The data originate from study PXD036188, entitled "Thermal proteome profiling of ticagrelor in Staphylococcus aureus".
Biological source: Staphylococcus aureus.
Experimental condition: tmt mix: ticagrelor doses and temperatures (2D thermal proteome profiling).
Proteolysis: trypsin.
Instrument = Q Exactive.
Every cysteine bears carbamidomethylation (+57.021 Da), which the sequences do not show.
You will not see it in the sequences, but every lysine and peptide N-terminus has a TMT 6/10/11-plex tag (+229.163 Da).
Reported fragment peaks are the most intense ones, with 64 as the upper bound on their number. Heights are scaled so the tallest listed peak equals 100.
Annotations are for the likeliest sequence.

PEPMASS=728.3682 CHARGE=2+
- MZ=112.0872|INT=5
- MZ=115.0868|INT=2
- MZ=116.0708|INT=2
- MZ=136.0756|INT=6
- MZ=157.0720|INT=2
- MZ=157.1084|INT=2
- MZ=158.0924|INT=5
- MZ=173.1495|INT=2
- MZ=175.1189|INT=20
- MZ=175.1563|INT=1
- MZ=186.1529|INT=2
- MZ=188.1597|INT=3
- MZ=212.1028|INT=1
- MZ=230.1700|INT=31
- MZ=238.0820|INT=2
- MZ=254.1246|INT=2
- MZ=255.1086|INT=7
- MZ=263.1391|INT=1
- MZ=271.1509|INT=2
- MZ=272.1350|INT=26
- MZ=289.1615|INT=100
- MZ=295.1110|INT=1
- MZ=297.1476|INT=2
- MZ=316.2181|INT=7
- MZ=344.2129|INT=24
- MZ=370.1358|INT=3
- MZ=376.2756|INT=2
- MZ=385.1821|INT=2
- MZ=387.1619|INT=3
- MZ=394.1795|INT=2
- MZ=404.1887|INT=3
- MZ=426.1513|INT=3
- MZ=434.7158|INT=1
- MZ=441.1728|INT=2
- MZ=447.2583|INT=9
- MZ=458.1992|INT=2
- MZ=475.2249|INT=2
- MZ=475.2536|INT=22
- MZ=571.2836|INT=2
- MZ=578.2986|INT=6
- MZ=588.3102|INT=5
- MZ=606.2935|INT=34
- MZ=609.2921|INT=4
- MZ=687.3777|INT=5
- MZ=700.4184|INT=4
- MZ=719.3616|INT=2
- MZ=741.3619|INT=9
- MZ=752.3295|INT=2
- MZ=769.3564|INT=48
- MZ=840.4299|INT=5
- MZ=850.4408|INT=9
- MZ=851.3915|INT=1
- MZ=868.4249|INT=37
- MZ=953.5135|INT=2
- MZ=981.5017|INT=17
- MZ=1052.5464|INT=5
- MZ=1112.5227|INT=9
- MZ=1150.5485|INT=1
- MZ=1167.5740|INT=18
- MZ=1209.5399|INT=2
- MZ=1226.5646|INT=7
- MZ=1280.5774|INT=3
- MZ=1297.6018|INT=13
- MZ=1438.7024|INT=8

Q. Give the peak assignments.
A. 112.0872 (immonium R-NH3) | 136.0756 (immonium Y) | 157.1084 (y1-H2O+) | 158.0924 (y1-NH3+) | 175.1189 (y1+) | 230.1700 (whole tag) | 263.1391 (int YV) | 271.1509 (y2-H2O+) | 272.1350 (y2-NH3+) | 289.1615 (y2+) | 295.1110 (int MY) | 316.2181 (a1+) | 344.2129 (b1+) | 387.1619 (y3-NH3+) | 394.1795 (int MYV) | 404.1887 (y3+) | 426.1513 (int MMY) | 447.2583 (a2+) | 458.1992 (y4-NH3+) | 475.2249 (y4+) | 475.2536 (b2+) | 571.2836 (y5-NH3+) | 578.2986 (a3+) | 588.3102 (y5+) | 606.2935 (b3+) | 687.3777 (y6+) | 719.3616 (parent-H2O++) | 741.3619 (a4+) | 752.3295 (b4-NH3+) | 769.3564 (b4+) | 840.4299 (a5+) | 850.4408 (y7+) | 851.3915 (b5-NH3+) | 868.4249 (b5+) | 953.5135 (a6+) | 981.5017 (b6+) | 1052.5464 (b7+) | 1112.5227 (y9+) | 1150.5485 (b8-NH3+) | 1167.5740 (b8+)

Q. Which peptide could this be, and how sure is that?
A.
1. NMMYVLADNR: 0.99